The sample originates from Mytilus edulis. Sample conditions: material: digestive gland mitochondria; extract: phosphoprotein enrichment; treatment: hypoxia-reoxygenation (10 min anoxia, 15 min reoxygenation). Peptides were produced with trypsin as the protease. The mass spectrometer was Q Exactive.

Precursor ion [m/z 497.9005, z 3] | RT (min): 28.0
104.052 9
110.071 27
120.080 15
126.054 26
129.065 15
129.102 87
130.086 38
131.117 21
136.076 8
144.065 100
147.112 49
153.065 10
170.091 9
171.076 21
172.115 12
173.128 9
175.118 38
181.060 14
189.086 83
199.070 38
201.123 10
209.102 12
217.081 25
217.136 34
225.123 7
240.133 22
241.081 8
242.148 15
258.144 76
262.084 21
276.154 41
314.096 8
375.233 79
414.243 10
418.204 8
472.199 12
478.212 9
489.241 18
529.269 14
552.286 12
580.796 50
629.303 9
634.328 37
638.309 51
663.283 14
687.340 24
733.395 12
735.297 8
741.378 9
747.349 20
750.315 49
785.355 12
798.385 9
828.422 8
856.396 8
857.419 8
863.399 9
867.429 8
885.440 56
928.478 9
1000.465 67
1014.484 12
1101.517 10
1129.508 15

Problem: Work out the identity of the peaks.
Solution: 147.11 (y1 +K) | 276.15 (y2 +E) | 478.21 (y4 +SD) | 747.35 (y7 +PAT) | 552.29 (y10²⁺ +SLR) | 580.80 (y11²⁺ +G) | 638.31 (y12²⁺ +D) | 217.08 (b2 +DT) | 1014.48 (b10) | 1101.52 (b11 +S) | 129.10 (y1-H2O) | 130.09 (y1-NH3) | 258.14 (y2-H2O) | 885.44 (y8-H2O) | 629.30 (y12-H2O²⁺) | 199.07 (b2-H2O) | 314.10 (b3-H2O) | 189.09 (a2) | 414.24 (int. GSLR) | 472.20 (int. PATSD)

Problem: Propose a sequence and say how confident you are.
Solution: DTDGSLRPATSDEK, very high, 99%

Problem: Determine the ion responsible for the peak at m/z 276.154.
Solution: The peak at m/z 276.154 is assigned to y2, which represents the last 2 residues (EK), charge 1+.

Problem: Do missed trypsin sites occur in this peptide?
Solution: None were missed.

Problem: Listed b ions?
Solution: b2, b10 and b11.

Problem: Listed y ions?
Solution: y1, y2, y4, y7, y10, y11 and y12.